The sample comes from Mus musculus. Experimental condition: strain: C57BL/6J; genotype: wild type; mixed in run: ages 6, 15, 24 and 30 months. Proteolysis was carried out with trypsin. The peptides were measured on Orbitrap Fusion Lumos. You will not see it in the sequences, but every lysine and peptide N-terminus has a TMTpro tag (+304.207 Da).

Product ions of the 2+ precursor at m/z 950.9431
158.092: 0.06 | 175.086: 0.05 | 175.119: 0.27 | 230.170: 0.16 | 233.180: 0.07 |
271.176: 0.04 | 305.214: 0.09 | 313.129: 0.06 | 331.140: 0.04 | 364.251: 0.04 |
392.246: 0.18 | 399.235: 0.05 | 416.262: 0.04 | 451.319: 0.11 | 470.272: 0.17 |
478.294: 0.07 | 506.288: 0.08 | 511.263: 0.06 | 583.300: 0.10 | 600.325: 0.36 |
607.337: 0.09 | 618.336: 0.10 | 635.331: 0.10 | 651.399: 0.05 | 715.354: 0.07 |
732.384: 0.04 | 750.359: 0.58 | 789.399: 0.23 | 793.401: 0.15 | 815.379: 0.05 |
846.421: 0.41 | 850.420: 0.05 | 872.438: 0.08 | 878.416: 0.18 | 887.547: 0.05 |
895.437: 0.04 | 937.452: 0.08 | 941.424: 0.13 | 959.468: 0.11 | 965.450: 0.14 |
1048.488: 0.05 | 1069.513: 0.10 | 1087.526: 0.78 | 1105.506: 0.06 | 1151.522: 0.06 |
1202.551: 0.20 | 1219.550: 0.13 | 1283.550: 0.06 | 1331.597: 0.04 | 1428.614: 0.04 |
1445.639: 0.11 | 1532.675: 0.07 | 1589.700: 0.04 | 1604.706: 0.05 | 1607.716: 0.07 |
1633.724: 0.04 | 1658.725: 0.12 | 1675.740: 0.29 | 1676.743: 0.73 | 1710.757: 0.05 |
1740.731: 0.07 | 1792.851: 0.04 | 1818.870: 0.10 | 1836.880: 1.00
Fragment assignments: y9-CH4SO 1087.526, b4 750.359, y4-H2O 600.325, y1 175.119, y6 789.399, y10-CH4SO 1202.551, b5 878.416, b1 392.246, b6 965.450, b9-CH4SO 1219.550, y12-CH4SO 1445.639, y8-CH4SO 959.468, b3 635.331, y4 618.336, a3 607.337, whole tag 305.214, a6 937.452, y7-CH4SO 872.438, b2 506.288, y5-NH3 715.354, a2 478.294, b9 1283.550, b8-CH4SO 1105.506, y9 1151.522, y1-NH3 158.092, b7-CH4SO 1048.488, y3-NH3 399.235, a5 850.420, y3 416.262, a1 364.251, y5 732.384, y2-NH3 271.176, y11-CH4SO 1331.597
Interpretation: SNEDQSM[+15.9949]GNW[+15.9949]QIR [0.90]
Mods: oxidation on M7 and oxidation on W10 | Bond coverage: 11 of 12 | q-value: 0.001 | Organism: Mus musculus | Observed mass: 1899.872 Da | Order not fixed by the main ion series: Q11-I12